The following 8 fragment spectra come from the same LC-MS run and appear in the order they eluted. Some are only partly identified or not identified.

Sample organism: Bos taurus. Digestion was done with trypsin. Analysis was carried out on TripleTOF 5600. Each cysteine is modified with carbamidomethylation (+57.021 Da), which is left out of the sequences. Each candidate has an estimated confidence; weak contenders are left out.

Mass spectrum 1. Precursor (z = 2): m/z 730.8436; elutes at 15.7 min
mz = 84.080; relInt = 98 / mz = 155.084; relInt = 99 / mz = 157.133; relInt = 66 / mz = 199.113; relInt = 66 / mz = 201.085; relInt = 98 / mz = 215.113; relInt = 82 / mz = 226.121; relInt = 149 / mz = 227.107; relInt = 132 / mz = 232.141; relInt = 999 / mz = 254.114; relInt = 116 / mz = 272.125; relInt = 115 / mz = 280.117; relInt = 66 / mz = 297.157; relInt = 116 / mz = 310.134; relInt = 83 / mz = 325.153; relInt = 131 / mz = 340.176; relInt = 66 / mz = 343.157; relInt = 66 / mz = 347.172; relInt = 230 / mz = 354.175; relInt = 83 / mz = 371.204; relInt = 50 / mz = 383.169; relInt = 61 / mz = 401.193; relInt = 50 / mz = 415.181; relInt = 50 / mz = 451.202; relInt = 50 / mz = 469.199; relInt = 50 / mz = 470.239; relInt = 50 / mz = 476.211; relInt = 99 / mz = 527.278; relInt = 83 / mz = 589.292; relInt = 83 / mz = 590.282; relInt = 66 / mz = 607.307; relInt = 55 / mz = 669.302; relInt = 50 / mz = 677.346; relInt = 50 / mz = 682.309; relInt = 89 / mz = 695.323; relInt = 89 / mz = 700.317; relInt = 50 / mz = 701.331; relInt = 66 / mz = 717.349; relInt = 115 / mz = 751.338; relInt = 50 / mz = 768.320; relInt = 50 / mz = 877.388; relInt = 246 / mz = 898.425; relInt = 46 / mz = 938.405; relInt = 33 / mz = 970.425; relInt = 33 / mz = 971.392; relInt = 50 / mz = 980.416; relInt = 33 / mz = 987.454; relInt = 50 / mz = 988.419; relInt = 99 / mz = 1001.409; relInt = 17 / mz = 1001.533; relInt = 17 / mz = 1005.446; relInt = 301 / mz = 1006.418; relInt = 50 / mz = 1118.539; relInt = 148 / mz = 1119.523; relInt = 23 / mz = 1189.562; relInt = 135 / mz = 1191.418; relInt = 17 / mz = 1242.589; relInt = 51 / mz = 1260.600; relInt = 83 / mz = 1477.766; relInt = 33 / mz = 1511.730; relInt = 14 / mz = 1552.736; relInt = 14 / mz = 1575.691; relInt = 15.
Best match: EAAALQCQLEDGR (0.99)
Modifications: only the fixed ones | Taxon: Bos taurus | Order not fixed by the main ion series: E1-A2, G12-R13
Fragment ions: 201.085 is b2 | 215.113 is y2-17 | 232.141 is y2 | 254.114 is b3-18 | 272.125 is b3 | 325.153 is b4-18 | 343.157 is b4 | 347.172 is y3 | 415.181 is LEDG internal | 476.211 is y4 | 589.292 is y5 | 700.317 is y6-17 | 717.349 is y6 | 877.388 is y7 | 988.419 is y8-17 | 1005.446 is y8 | 1118.539 is y9 | 1189.562 is y10 | 1242.589 is y11-18 | 1260.600 is y11

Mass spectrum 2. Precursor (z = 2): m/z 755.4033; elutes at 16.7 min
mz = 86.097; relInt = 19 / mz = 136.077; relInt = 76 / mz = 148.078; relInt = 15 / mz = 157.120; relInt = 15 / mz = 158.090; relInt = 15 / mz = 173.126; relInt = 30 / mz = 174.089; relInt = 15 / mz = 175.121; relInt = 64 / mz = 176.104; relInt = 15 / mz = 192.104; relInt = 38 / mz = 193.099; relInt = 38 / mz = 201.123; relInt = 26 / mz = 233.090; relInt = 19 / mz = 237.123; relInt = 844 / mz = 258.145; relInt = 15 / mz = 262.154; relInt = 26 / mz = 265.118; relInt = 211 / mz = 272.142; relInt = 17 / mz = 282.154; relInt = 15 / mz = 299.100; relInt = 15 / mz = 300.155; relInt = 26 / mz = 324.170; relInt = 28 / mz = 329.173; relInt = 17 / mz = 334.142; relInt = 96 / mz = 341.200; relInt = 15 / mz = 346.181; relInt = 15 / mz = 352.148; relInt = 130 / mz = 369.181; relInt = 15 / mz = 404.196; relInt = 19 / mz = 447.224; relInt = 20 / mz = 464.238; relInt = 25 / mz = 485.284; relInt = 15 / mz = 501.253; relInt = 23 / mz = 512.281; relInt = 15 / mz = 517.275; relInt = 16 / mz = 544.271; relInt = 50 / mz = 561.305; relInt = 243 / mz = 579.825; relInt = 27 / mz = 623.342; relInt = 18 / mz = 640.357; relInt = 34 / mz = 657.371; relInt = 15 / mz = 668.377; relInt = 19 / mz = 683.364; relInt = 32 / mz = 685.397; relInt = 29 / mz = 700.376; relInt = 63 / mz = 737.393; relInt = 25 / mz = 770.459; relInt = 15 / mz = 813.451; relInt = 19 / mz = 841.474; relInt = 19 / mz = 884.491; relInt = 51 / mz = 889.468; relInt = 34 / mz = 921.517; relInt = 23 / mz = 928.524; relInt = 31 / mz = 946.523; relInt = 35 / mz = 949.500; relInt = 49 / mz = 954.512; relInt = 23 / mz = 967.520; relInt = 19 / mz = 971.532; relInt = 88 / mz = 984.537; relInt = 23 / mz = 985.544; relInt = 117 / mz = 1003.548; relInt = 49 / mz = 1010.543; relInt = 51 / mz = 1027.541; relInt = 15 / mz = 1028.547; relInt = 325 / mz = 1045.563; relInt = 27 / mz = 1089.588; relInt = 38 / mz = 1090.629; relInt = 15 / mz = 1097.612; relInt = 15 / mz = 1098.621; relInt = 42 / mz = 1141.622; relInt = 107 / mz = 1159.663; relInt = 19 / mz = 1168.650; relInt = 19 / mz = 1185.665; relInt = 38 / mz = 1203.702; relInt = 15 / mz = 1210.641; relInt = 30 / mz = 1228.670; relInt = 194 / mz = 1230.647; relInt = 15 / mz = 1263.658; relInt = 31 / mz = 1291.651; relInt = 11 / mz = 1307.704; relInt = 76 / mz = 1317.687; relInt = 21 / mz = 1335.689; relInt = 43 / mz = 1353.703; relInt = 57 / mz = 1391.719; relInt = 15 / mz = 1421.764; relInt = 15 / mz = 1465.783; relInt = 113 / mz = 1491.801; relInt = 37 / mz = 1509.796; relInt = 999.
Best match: TYSLGSALRPTTSR (0.99)
Modifications: none | Taxon: Bos taurus | Order not fixed by the main ion series: T1-Y2, G5-R9
Fragment ions: 86.097 is imm L/I | 136.077 is imm Y | 158.090 is y1-17 | 173.126 is SL-28 internal | 175.121 is y1 | 201.123 is SL internal | 237.123 is a2 | 258.145 is SLG internal | 262.154 is y2 | 265.118 is b2 | 300.155 is PTT internal | 334.142 is b3-18 | 352.148 is b3 | 447.224 is b4-18 | 464.238 is y4 | 544.271 is y5-17 | 561.305 is y5 | 579.825 is y11(2+) | 623.342 is y12(2+) | 700.376 is y6-17 | 813.451 is y7-17 | 884.491 is y8-17 | 949.500 is b9 | 971.532 is y9-17 | 1027.541 is y10-18 | 1028.547 is b10-18 | 1045.563 is y10 | 1141.622 is y11-17 | 1228.670 is y12-17 | 1230.647 is b12-18 | 1317.687 is b13-18 | 1335.689 is b13 | 1391.719 is y13-17 | 1509.796 is precursor

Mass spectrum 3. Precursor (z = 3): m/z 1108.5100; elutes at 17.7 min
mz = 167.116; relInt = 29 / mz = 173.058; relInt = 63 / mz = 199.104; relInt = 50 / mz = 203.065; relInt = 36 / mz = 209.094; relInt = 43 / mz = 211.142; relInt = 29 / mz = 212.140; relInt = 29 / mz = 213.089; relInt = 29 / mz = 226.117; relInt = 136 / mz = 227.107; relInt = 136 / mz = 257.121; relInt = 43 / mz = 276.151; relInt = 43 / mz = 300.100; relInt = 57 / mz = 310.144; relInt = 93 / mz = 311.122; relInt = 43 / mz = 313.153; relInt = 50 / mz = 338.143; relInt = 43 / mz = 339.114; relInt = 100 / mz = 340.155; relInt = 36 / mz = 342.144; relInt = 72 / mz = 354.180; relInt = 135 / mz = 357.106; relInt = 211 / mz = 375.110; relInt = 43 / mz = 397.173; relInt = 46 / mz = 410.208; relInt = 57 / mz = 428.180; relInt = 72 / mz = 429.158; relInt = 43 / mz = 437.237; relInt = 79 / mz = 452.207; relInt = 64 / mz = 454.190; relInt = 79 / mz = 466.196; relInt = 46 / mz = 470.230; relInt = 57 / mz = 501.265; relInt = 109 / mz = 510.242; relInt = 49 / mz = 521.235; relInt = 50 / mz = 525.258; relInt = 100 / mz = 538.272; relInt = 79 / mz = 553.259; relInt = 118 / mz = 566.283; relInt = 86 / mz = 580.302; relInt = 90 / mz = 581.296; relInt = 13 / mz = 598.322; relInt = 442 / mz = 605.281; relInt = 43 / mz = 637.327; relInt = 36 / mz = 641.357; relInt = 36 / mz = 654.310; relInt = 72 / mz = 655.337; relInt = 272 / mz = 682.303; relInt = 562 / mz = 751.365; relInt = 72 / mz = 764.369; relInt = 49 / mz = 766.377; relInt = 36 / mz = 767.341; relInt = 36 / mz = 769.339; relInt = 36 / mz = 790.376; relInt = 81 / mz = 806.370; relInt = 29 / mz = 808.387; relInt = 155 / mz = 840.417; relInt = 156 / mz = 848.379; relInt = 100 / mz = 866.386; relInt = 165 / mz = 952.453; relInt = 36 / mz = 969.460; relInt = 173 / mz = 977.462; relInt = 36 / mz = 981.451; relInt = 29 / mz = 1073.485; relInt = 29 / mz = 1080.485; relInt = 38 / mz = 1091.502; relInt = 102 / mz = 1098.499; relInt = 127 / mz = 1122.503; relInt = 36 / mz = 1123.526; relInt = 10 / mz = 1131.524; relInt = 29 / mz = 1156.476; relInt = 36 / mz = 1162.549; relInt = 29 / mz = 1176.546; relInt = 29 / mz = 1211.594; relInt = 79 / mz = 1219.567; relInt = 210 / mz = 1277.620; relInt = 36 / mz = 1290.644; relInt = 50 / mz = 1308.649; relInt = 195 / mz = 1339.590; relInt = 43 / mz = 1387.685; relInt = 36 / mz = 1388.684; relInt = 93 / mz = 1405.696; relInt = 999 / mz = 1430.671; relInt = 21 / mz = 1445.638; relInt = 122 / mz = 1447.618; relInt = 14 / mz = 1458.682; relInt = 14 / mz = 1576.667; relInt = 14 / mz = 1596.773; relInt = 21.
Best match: GDDSVPPDSGVEPSPQQPEPPLEEGQGPPQEK (0.90)
Modifications: none | Taxon: Bos taurus | Order not fixed by the main ion series: G1-D2, D3-S4, V5-S14, P15-E19, G25-Q26, P29-Q30, E31-K32
Fragment ions: 173.058 is b2 | 203.065 is DS internal | 211.142 is PL internal | 226.117 is PQ internal | 257.121 is QQ internal | 276.151 is y2 | 357.106 is b4-18 | 375.110 is b4 | 397.173 is PPDS internal | 437.237 is EPPL internal | 454.190 is PPDSG internal | 501.265 is y4 | 553.259 is PPDSGV internal | 566.283 is PPLEE internal | 580.302 is y5-18 | 581.296 is y5-17 | 598.322 is y5 | 637.327 is y6-18 | 654.310 is PLEEGQ internal | 655.337 is y6 | 766.377 is y7-17 | 840.417 is y8 | 952.453 is y9-17 | 969.460 is y9 | 1080.485 is y10-18 | 1098.499 is y10 | 1211.594 is y11 | 1290.644 is y12-18 | 1308.649 is y12 | 1339.590 is b14 | 1387.685 is y13-18 | 1388.684 is y13-17 | 1405.696 is y13

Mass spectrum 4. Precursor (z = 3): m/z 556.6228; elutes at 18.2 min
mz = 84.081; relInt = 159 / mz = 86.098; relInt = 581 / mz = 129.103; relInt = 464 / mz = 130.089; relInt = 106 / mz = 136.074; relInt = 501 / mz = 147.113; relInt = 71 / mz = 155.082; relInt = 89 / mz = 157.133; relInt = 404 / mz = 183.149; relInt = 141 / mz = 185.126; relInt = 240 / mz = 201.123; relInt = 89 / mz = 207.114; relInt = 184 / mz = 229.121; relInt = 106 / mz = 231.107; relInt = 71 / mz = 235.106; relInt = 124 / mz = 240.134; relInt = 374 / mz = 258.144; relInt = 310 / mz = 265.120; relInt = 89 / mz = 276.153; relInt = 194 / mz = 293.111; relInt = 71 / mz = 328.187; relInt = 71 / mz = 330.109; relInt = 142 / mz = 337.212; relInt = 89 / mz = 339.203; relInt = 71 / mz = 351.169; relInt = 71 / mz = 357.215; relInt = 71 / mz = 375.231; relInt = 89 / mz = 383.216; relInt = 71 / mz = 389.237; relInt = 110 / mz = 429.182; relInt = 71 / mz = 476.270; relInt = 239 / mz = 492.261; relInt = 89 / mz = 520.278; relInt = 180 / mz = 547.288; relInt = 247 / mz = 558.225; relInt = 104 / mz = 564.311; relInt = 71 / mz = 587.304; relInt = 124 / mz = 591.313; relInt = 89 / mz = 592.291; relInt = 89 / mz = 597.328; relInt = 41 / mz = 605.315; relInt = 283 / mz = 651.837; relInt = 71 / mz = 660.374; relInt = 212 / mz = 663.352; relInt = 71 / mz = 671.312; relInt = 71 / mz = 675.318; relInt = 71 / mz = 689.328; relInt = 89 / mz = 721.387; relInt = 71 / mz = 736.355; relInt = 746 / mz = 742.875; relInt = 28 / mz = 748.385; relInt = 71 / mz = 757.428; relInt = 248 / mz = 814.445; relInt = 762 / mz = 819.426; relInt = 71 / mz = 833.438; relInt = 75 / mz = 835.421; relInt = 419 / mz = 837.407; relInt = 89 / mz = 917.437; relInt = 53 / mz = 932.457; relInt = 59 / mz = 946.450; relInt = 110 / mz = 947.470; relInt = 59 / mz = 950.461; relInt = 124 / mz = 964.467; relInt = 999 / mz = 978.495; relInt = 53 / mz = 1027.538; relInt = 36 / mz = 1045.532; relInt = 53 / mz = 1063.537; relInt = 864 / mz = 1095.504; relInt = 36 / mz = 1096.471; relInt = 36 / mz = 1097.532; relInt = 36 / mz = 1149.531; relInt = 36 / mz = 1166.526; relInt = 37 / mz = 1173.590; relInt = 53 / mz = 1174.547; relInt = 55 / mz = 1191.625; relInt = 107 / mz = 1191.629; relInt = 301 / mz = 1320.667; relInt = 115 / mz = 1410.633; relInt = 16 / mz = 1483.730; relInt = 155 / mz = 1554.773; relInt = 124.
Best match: LAYEKVEVMESIEK (0.99)
Modifications: none | Taxon: Bos taurus | Order not fixed by the main ion series: K5-V6
Fragment ions: 84.081 is imm K-17 | 86.098 is imm L/I | 129.103 is y1-18 | 130.089 is y1-17 | 136.074 is imm Y | 147.113 is y1 | 157.133 is a2 | 185.126 is b2 | 201.123 is SI internal | 207.114 is AY-28 internal | 235.106 is AY internal | 258.144 is y2-18 | 276.153 is y2 | 293.111 is YE internal | 328.187 is VEV internal | 339.203 is EKV-18 internal | 357.215 is EKV internal | 389.237 is y3 | 476.270 is y4 | 520.278 is YEKV internal | 587.304 is y5-18 | 605.315 is y5 | 651.837 is y11-18(2+) | 736.355 is y6 | 833.438 is b7 | 835.421 is y7 | 946.450 is y8-18 | 964.467 is y8 | 1045.532 is b9-18 | 1063.537 is b9 | 1191.629 is y10 | 1320.667 is y11 | 1483.730 is y12 | 1554.773 is y13

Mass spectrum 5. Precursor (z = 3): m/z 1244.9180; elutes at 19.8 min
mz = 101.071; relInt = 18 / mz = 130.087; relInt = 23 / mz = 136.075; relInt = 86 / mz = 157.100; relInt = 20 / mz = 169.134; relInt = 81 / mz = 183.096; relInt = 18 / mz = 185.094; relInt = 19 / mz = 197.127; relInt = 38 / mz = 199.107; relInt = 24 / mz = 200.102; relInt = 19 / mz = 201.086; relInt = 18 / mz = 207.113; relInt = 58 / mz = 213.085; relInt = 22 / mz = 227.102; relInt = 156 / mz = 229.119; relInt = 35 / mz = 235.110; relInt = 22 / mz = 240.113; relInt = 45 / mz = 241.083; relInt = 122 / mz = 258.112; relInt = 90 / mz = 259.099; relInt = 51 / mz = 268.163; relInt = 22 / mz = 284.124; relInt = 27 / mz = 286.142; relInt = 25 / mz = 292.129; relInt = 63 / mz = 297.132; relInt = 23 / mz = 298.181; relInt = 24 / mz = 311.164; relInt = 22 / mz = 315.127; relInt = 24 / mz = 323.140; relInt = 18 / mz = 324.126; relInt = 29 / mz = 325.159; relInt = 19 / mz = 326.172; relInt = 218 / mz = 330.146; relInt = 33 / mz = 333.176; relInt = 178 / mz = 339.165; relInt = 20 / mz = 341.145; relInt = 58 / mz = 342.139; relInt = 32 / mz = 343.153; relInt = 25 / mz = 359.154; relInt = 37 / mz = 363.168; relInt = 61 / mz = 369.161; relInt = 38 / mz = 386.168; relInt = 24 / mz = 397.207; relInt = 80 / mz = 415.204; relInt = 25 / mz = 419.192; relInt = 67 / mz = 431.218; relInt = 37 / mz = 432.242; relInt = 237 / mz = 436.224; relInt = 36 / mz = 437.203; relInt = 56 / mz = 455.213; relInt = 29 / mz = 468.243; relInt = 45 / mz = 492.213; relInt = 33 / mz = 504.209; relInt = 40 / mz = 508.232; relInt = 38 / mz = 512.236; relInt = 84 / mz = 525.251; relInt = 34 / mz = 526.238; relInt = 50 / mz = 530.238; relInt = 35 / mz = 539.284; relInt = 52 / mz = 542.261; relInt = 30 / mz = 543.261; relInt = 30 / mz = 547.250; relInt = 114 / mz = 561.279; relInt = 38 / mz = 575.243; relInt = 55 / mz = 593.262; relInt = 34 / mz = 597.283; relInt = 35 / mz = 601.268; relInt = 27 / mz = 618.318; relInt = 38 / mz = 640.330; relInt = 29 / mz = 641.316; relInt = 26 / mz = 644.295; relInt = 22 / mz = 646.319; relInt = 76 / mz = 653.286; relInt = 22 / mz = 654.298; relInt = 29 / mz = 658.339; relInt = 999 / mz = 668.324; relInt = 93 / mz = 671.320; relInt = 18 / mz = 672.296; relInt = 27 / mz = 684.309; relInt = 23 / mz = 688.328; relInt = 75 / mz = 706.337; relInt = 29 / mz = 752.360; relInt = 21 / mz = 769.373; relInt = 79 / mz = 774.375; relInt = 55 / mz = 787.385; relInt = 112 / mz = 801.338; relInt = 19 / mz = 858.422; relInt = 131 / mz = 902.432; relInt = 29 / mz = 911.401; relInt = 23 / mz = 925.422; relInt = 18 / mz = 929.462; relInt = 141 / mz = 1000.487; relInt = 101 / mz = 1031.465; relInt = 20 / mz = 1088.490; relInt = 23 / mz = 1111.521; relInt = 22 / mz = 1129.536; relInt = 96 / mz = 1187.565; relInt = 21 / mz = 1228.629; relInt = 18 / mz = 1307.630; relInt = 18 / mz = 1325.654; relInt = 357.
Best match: AYQETLPSYAQVGAQEGVEEEQPVEAAAEPEVGEK (0.90)
Modifications: none | Taxon: Bos taurus | Order not fixed by the main ion series: A1-Y2, P7-Q22, G33-K35
Fragment ions: 101.071 is imm Q | 130.087 is y1-17 | 136.075 is imm Y | 169.134 is PV-28 internal | 185.094 is PS internal | 197.127 is PV internal | 199.107 is EP-28 internal | 200.102 is AQ internal | 201.086 is EA internal | 207.113 is a2 | 227.102 is EP internal | 229.119 is VE internal | 235.110 is b2 | 286.142 is EGV internal | 292.129 is YQ internal | 326.172 is PVE internal | 333.176 is y3 | 341.145 is QET-18 internal | 359.154 is QET internal | 363.168 is b3 | 386.168 is GAQE internal | 397.207 is PVEA internal | 419.192 is PSYA internal | 432.242 is y4 | 455.213 is EPEV internal | 468.243 is PVEAA internal | 492.213 is b4 | 512.236 is PEVGE internal | 539.284 is PVEAAA internal | 547.250 is PSYAQ internal | 561.279 is y5 | 575.243 is b5-18 | 593.262 is b5 | 640.330 is y6-18 | 641.316 is y6-17 | 646.319 is PSYAQV internal | 658.339 is y6 | 688.328 is b6-18 | 706.337 is b6 | 769.373 is y7-18 | 787.385 is y7 | 858.422 is y8 | 929.462 is y9 | 1000.487 is y10 | 1111.521 is y11-18 | 1129.536 is y11 | 1228.629 is y12 | 1307.630 is y13-18 | 1325.654 is y13

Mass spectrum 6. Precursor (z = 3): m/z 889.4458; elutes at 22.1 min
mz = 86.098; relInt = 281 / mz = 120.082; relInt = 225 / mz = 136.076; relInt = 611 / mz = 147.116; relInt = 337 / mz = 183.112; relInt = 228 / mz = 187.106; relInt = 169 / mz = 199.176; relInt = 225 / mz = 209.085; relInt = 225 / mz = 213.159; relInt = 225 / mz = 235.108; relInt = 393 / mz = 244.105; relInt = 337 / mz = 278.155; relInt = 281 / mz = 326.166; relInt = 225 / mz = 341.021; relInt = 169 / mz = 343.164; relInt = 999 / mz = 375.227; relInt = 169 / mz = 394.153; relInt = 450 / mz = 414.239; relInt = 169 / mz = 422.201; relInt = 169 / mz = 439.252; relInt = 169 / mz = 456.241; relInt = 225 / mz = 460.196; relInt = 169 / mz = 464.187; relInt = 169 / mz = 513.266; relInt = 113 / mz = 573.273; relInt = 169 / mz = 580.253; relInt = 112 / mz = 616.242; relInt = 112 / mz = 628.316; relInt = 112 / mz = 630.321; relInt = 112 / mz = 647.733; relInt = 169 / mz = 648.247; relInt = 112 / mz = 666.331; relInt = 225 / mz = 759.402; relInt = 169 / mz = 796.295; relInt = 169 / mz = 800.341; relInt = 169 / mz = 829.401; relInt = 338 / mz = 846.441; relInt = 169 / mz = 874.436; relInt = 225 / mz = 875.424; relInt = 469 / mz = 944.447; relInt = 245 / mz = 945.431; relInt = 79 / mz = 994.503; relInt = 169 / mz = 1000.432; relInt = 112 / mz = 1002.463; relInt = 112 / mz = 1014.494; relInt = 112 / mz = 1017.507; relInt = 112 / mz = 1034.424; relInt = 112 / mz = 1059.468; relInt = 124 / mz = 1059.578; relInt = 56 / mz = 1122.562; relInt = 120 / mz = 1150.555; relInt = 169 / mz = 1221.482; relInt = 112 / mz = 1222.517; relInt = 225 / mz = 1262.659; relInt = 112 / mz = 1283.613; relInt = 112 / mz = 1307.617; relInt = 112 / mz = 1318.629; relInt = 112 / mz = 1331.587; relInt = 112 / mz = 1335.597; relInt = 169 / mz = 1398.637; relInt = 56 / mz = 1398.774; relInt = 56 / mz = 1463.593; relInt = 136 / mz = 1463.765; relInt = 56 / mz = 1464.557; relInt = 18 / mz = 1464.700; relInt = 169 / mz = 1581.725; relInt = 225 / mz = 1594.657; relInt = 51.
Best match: VDQVIILYSGDKIYDDYYQDLK (0.90)
Modifications: none | Taxon: Bos taurus | Order not fixed by the main ion series: V1-Q3, V4-K12, Y17-Q19, D20-L21
Fragment ions: 86.098 is imm L/I | 136.076 is imm Y | 147.116 is y1 | 187.106 is a2 | 343.164 is b3 | 375.227 is y3 | 414.239 is GDKI internal | 829.401 is y6 | 944.447 is y7 | 1059.468 is y8 | 1222.517 is y9 | 1335.597 is y10

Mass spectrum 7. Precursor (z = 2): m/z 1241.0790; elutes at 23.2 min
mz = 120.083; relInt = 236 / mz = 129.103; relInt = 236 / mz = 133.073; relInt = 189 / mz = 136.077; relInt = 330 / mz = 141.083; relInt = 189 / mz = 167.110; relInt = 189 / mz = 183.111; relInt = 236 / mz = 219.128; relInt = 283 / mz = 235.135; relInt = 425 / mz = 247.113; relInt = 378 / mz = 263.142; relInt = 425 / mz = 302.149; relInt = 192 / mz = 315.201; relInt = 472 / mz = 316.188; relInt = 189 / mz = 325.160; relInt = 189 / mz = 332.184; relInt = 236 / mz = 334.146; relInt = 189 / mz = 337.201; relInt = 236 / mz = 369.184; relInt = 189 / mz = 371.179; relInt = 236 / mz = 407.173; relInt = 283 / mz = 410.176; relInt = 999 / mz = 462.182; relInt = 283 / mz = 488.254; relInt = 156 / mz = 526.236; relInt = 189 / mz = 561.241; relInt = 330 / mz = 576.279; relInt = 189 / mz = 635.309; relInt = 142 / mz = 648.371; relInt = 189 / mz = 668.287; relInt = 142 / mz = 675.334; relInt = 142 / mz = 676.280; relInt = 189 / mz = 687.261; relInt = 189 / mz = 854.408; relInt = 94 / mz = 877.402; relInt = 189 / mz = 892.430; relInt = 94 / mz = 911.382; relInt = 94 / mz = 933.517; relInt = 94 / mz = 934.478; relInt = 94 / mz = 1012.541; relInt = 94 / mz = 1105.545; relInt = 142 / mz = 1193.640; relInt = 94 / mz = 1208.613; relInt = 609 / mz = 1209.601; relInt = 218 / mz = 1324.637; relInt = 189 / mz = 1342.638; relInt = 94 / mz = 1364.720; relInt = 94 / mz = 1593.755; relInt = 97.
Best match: YVM[Oxidation]VSGDGSFVDPGFCVFSVPAK (0.60)
Fragment ions: 120.083 is imm F | 129.103 is y1-18 | 136.077 is imm Y | 263.142 is b2 | 302.149 is PGF internal | 315.201 is y3 | 407.173 is FCV internal | 410.176 is b3 | 462.182 is PGFC internal | 648.371 is y6 | 1208.613 is y11

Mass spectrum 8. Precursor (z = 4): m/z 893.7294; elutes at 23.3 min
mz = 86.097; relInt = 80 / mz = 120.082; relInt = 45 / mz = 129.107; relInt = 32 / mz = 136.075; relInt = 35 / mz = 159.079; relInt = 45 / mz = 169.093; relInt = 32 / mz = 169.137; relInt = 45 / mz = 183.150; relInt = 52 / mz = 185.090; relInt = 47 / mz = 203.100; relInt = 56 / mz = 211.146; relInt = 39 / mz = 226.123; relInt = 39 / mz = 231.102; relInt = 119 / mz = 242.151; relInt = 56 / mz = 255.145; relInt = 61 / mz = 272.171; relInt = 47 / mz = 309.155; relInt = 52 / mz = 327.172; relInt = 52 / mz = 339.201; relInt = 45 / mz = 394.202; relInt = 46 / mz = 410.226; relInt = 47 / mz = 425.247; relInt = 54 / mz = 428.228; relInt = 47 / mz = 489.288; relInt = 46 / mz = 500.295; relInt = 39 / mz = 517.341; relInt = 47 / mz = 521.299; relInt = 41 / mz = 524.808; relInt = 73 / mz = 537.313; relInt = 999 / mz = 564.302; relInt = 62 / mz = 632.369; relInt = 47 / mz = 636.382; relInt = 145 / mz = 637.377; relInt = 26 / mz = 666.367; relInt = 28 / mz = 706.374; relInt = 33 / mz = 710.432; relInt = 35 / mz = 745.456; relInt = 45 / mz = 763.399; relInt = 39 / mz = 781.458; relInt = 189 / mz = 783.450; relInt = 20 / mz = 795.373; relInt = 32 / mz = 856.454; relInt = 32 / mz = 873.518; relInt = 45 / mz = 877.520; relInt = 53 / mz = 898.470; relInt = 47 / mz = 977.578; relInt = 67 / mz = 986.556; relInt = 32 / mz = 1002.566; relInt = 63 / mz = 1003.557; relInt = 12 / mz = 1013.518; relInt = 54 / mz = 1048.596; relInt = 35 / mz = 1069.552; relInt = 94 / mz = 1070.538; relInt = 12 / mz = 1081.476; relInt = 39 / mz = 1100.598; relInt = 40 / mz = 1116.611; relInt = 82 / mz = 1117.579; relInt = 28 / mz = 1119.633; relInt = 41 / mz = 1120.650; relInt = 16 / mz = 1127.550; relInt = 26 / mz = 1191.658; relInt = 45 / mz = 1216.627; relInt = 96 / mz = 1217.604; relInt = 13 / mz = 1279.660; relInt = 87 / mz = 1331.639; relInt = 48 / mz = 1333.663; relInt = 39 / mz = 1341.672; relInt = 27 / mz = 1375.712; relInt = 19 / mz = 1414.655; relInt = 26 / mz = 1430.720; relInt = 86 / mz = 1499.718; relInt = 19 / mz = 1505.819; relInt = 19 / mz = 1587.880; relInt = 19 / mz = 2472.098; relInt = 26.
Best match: KPAAALSAAPVAAAATAATPASAPLVDFGNDFVPPAPR (0.90)
Modifications: none | Taxon: Bos taurus | Order not fixed by the main ion series: K1-A8, P10-V11, A14-S22, A23-L25, G29-N30, P34-A36, P37-R38
Fragment ions: 86.097 is imm L/I | 120.082 is imm F | 183.150 is PL-28 internal | 211.146 is PL internal | 242.151 is VAA internal | 255.145 is y2-17 | 272.171 is y2 | 339.201 is AAPV internal | 489.288 is b11(2+) | 524.808 is b12(2+) | 537.313 is y5 | 636.382 is y6 | 710.432 is b8 | 763.399 is y14-18(2+) | 781.458 is b9 | 783.450 is y7 | 856.454 is y16(2+) | 898.470 is y8 | 977.578 is b11 | 1048.596 is b12 | 1069.552 is y10 | 1119.633 is b13 | 1216.627 is y11 | 1331.639 is y12 | 1430.720 is y13 | 1587.880 is b19-18